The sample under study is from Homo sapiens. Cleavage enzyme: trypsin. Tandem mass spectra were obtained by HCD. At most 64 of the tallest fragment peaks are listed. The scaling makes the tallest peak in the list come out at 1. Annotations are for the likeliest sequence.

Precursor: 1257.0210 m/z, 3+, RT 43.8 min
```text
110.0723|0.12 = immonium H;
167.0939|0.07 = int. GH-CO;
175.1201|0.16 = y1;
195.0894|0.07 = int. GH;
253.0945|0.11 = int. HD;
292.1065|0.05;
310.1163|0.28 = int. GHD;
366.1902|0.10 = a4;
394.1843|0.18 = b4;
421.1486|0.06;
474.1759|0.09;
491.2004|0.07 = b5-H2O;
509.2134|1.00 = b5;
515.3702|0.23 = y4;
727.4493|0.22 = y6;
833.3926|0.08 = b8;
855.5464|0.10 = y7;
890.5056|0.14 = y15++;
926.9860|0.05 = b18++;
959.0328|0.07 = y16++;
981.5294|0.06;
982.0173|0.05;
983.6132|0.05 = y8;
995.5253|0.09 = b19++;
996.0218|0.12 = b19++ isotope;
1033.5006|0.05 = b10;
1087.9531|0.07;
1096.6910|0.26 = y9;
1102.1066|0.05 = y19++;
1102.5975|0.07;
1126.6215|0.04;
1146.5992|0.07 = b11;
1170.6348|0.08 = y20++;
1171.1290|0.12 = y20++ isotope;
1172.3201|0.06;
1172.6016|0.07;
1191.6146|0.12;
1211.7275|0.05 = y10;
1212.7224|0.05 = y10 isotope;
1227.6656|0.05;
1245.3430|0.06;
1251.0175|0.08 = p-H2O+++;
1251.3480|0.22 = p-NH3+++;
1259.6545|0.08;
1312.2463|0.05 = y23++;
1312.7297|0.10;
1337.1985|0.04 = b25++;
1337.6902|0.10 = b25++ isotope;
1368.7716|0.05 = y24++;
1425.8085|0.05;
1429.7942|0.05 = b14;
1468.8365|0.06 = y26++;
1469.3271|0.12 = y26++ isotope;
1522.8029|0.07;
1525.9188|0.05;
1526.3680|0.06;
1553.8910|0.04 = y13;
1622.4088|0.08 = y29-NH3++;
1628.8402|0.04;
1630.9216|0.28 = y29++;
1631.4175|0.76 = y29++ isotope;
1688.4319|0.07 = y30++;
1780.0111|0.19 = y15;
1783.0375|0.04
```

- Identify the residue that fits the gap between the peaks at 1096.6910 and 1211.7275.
  Here the gap is 115.0365, a match for aspartate (D) with its residue mass of 115.0269.

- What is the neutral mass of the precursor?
  Applying (m/z − 1.00728) × 3 yields 3768.041 Da.

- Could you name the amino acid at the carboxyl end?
  R, that is, arginine.

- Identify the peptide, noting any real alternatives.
  - AQGHDPNLSLLLGIHSAQHPETQLDLQKPDVIKR [99%]

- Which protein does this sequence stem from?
  Centrosomal protein of 85 kDa (CEP85, Q6P2H3), residues 695 to 728.

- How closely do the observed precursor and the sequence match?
  The deviation from the calculated m/z of 1257.0096 is +9.0 ppm.

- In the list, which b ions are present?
  b4, b5, b8, b10, b11, b14, b18, b19 and b25.

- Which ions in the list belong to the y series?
  y1, y4, y6, y7, y8, y9, y10, y13, y15, y16, y19, y20, y23, y24, y26, y29 and y30.